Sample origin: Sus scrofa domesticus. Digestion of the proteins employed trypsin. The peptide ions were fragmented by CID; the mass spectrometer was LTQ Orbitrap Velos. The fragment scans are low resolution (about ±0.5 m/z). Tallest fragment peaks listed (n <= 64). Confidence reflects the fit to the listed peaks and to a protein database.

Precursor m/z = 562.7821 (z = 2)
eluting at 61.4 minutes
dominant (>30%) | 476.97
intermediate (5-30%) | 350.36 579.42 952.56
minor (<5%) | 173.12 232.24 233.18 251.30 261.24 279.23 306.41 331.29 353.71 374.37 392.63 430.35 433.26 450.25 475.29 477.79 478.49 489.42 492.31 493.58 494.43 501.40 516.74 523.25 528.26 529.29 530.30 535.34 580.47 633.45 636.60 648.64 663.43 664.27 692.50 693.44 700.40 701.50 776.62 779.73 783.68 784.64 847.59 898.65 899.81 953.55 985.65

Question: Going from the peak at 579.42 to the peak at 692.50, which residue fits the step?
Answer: Observed difference: 113.08. Matching residue: leucine or isoleucine (L/I). Residue mass: 113.08.

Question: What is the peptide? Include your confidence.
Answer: TAPYLSWMR
Assignment confidence: 98%
Lower-ranked matches: none found

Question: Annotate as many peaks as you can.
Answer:
476.97 → y7^2
528.26 → b5-H2O
579.42 → y4
580.47 → y4 13C
692.50 → y5
693.44 → y5 13C
952.56 → y7
953.55 → y7 13C

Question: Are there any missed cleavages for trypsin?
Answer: None were missed.